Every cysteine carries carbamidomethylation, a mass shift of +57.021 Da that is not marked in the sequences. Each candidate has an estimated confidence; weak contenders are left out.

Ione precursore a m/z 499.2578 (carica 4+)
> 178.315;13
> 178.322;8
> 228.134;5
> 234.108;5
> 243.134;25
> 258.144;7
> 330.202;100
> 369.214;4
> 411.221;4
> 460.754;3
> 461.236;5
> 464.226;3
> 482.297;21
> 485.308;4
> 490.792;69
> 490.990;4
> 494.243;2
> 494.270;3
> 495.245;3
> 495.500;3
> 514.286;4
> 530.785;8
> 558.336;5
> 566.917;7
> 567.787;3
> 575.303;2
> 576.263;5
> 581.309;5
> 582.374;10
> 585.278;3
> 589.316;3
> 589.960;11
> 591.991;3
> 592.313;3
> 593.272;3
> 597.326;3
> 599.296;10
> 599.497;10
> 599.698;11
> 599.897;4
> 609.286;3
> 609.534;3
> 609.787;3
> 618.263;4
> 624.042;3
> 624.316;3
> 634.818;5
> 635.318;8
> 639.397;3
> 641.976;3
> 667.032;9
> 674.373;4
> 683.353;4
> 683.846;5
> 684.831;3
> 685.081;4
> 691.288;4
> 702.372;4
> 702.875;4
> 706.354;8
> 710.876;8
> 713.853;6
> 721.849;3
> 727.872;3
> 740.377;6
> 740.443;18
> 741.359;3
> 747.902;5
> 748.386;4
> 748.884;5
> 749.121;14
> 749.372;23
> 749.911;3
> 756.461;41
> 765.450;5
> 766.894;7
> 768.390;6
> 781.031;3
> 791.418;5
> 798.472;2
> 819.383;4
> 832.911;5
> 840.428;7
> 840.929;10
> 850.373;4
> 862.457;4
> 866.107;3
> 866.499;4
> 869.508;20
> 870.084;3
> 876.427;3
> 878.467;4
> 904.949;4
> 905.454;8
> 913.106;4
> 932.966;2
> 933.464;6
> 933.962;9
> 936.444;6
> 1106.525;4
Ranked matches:
  NLSQDDKLKTELEFEGK, 0.90
Chemical formula: C86H140N22O32; Calculated monoisotopic mass: 1993.0004 Da; Mass error: +0.8 ppm; Matched intensity: 12%; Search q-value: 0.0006; Neutral mass: 1993.002 Da; Order not fixed by the main ion series: N1-L2, D6-K7, L8-K9, T10-E11, F14-G16
Interpreted peaks:
* 749.372 = b_13-NH3^2+
* 840.929 = y_14^2+ M+1
* 710.876 = z_12^2+
* 706.354 = z_6
* 840.428 = y_14^2+
* 936.444 = z_8
* 768.390 = z_13^2+
* 228.134 = b_2
* 748.884 = b_13-H2O^2+
* 464.226 = z_4
* 609.286 = y_5
* 597.326 = y_10^2+
* 589.316 = z_10^2+
* 593.272 = z_5
* 932.966 = c_16^2+

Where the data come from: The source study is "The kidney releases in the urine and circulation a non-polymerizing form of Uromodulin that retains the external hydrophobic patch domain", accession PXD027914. The sample: organism: Homo sapiens; method: Orbitrap Fusion Lumos, trypsin digest, EThcD. Proteins were cut into peptides with trypsin. Fragment ions were generated by EThcD.